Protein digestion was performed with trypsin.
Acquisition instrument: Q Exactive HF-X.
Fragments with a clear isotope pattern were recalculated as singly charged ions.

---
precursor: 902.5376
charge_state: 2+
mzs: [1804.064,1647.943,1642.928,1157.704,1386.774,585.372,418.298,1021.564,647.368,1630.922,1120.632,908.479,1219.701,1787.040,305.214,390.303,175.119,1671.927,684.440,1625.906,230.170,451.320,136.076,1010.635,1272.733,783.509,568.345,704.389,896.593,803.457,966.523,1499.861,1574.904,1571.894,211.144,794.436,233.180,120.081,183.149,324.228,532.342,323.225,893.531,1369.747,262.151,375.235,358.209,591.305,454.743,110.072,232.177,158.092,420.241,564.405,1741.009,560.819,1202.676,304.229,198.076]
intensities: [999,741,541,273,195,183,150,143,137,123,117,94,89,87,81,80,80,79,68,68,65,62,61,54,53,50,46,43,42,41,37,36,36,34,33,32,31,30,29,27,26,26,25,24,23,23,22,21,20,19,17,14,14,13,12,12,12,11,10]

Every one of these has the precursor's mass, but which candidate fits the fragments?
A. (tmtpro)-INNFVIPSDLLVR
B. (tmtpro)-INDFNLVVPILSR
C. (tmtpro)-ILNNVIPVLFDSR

Answer: B
Number of matched b and y ions: 5 for A, 19 for B and 4 for C.

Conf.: near certain, 99%
Ion assignments: precursor = 1804.064; y10 = 1157.704; y12 = 1386.774; y5 = 585.372; b1 = 418.298; b6 = 1021.564; b3 = 647.368; b7 = 1120.632; b5 = 908.479; b8 = 1219.701; tag ion = 305.214; a1 = 390.303; y1 = 175.119; y6 = 684.440; y9 = 1010.635; y11 = 1272.733; y7 = 783.509; y5-NH3 = 568.345; y8 = 896.593; b4 = 794.436; imm F = 120.081; internal PIL = 324.228; b2 = 532.342; precursor-H2O²⁺ = 893.531; y12-NH3 = 1369.747; y2 = 262.151; y3 = 375.235; y3-NH3 = 358.209; y1-NH3 = 158.092; b8-NH3 = 1202.676